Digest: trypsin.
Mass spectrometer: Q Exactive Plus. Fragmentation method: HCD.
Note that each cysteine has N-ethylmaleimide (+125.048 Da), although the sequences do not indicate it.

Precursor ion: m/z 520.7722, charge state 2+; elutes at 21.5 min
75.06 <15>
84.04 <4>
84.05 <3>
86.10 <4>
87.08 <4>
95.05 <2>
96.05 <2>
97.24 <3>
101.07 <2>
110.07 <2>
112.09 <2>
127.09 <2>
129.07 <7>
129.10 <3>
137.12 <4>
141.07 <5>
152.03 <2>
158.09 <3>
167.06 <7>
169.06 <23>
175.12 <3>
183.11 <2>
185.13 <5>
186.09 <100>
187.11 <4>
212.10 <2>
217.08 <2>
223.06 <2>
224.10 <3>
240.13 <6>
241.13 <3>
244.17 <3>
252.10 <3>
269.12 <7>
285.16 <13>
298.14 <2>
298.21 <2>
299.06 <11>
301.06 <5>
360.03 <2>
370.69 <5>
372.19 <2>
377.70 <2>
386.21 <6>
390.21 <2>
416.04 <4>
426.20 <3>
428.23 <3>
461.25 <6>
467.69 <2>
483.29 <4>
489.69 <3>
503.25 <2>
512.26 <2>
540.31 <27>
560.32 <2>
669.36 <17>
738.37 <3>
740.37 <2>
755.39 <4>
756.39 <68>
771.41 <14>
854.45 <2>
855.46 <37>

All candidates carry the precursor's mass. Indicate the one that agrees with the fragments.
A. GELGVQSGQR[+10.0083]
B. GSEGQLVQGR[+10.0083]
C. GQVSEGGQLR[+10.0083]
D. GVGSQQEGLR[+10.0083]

Final answer: C, GQVSEGGQLR[+10.0083].

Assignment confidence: 99%
Fragment ions:
84.05	imm. E-H2O
86.10	imm. L/I
101.07	imm. Q
158.09	a2
169.06	b2-NH3
185.13	y1
186.09	b2
187.11	internal VS
217.08	internal SE
285.16	b3
298.21	y2
372.19	b4
428.23	y8 2+
483.29	y4
512.26	prec-NH3 2+
540.31	y5
669.36	y6
738.37	y7-H2O
756.39	y7
855.46	y8